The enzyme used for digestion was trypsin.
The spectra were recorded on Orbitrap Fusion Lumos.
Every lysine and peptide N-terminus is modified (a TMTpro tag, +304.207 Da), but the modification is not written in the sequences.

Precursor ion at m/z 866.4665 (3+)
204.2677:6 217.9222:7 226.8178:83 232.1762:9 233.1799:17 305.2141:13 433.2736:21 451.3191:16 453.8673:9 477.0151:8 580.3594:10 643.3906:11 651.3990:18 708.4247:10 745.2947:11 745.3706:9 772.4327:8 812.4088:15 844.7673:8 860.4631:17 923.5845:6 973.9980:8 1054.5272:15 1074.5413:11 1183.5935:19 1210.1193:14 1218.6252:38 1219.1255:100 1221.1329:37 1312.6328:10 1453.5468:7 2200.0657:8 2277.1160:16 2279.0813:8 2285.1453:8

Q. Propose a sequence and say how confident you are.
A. QYSELEEEW(ox)KAEK
Conf.: 0.90
Other candidates: none

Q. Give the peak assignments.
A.
305.2141: intact tag
433.2736: b1
451.3191: y1
580.3594: y2
643.3906: y5++
651.3990: y3
772.4327: y7++
812.4088: b4
860.4631: prec-H2O+++
973.9980: b10++
1054.5272: b6
1074.5413: y12-NH3++
1183.5935: b7
1312.6328: b8

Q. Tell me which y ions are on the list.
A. y1, y2, y3, y5 and y7.

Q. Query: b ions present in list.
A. b1, b4, b6, b7, b8 and b10.

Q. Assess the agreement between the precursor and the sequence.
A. -2.5 ppm, based on a calculated m/z of 866.4687.

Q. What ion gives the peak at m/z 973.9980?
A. The peak at m/z 973.9980 belongs to b10++, i.e. the first 10 residues (QYSELEEEWK), charge 2+.